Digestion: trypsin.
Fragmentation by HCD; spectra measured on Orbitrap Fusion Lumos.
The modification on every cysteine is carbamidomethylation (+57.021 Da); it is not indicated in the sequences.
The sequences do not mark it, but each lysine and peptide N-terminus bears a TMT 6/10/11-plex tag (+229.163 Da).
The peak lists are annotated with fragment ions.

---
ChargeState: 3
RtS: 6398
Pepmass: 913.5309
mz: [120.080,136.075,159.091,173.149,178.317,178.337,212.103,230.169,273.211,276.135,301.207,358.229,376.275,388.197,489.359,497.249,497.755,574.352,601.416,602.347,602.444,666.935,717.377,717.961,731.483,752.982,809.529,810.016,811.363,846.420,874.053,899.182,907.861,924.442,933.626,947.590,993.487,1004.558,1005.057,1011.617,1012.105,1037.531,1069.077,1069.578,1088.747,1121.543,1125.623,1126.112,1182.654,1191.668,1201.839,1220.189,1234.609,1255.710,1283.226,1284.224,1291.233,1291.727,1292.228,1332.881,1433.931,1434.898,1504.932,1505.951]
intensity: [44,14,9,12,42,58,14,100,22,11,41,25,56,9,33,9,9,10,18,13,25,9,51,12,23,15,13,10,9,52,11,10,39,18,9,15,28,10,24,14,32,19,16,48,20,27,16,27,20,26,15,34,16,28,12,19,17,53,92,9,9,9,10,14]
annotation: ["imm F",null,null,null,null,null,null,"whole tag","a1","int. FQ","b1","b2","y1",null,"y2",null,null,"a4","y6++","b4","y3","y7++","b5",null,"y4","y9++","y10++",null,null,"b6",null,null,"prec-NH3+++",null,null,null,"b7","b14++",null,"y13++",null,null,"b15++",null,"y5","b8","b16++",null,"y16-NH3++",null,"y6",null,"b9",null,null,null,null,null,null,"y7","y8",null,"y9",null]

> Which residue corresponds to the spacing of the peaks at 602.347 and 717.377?
Between the peaks lies a gap of 115.030, matching aspartate (D), for which the residue mass is 115.027.

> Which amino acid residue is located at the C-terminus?
Lysine, i.e. K.

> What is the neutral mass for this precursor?
2737.571 Da, which is the difference m/z − 1.00728 multiplied by 3.

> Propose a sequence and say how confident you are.
AGPFDEFQIATMLKEILK, probability 0.99

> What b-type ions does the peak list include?
b1, b2, b4, b5, b6, b7, b8, b9, b14, b15 and b16.

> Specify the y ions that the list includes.
y1, y2, y3, y4, y5, y6, y7, y8, y9, y10 and y13.

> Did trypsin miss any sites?
1, C-terminal to K14.